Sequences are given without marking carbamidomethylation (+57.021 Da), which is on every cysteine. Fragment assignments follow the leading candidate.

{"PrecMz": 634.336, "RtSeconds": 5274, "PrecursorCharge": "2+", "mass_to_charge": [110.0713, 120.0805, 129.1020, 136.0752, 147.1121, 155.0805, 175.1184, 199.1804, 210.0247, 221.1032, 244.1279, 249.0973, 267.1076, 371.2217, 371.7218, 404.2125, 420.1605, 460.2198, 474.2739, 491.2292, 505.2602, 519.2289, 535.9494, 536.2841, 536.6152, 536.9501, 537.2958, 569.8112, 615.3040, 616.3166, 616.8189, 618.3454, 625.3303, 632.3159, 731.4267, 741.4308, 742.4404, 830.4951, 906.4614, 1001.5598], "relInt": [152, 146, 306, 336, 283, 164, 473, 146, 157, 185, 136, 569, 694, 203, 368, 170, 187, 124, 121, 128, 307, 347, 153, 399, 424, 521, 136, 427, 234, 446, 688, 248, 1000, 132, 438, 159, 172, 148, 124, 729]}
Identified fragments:
mz,ion
147.1121,y(1) +K
404.2125,y(4) +GAE
505.2602,y(5) +T
618.3454,y(6) +L
731.4267,y(7) +L
830.4951,y(8) +V
1001.5598,y(10) +GN
569.8112,y(11)^2 +H
267.1076,b(2) +EH
129.1020,y(1)-H2O
249.0973,b(2)-H2O
420.1605,b(4)-H2O
519.2289,b(5)-H2O
632.3159,b(6)-H2O
625.3303,prec-H2O^2
110.0713,imm(H)
Candidates:
1. EHGNVLLTGAEK (99%)
Modifications: none | Chemical formula: C54H90N16O19 | Matched intensity: 50% | Cleavages seen: 8 of 11 | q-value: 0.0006 | Residues the ladder does not order: G3-N4, G9-E11

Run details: Proteins were subjected to digestion with trypsin. Instrument used: Q Exactive. Fragmentation used: HCD.